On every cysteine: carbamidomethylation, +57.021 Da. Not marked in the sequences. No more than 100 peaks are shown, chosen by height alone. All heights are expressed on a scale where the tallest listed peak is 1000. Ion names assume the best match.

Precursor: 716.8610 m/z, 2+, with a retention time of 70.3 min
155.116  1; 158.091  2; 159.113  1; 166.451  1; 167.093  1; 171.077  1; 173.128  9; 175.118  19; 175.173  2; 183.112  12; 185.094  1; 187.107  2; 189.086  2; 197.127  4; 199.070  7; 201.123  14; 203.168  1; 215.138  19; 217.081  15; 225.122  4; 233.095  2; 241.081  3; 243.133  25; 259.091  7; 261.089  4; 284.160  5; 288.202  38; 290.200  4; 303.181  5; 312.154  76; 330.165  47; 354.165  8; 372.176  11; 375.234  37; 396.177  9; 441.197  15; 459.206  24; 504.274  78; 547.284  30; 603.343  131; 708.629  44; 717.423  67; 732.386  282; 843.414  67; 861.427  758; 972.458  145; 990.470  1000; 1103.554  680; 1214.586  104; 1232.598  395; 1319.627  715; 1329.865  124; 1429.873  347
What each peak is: 175.118 = y1+ +R | 288.202 = y2+ +L | 375.234 = y3+ +S | 504.274 = y4+ +E | 603.343 = y5+ +V | 732.386 = y6+ +E | 861.427 = y7+ +E | 990.470 = y8+ +E | 1103.554 = y9+ +L | 1232.598 = y10+ +E | 1319.627 = y11+ +S | 201.123 = b2+ +IS | 330.165 = b3+ +E | 158.091 = y1-NH3+ | 843.414 = y7-H2O+ | 972.458 = y8-H2O+ | 1214.586 = y10-H2O+ | 183.112 = b2-H2O+ | 312.154 = b3-H2O+ | 173.128 = a2+ | 189.086 = int(SE-CO) | 199.070 = int(SE-H2O) | 215.138 = int(EL-CO) | 217.081 = int(SE) | 225.122 = int(EL-H2O) | 241.081 = int(EE-H2O) | 243.133 = int(EL) | 259.091 = int(EE) | 354.165 = int(ELE-H2O) | 372.176 = int(ELE) | 459.206 = int(SELE)
Ranking:
1. ISELEEEVESLR | very strong, 99%
Theoretical neutral mass: 1431.7093 Da
Bond coverage: 11 of 11
Taxon: Physcomitrium patens
Measured neutral mass: 1431.707 Da

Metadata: The sample is from Physcomitrium patens. The protease used was trypsin. Acquisition was done on LTQ Orbitrap Velos.